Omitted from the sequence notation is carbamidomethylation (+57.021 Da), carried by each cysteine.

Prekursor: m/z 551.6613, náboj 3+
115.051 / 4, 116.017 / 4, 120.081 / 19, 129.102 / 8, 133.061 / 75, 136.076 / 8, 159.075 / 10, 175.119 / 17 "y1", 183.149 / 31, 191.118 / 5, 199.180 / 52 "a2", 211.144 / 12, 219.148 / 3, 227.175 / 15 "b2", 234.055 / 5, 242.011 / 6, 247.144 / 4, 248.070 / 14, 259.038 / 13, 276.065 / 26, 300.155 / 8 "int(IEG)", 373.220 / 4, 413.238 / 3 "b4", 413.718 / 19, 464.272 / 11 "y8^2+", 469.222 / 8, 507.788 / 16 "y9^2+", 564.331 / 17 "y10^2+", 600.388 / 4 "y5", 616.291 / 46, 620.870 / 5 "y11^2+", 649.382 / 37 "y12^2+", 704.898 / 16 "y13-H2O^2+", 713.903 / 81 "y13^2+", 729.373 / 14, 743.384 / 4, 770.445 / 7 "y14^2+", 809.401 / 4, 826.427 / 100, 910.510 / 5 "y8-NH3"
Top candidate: LIEGLLSPTEGIVRR (99%)
Modified residues: none
Formula: C73H129N21O22
Calculated mass: 1651.9621 Da
Mass error: -0.0 ppm
Intensity explained: 40%
Bond coverage: 9 of 14
Taxon: Nematostella vectensis
Stretches of unproven order: P8-E10, G11-R14

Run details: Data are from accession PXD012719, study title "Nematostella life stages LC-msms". Taxon: Nematostella vectensis. Enzyme: trypsin. MS/MS on Q Exactive, fragmentation by HCD.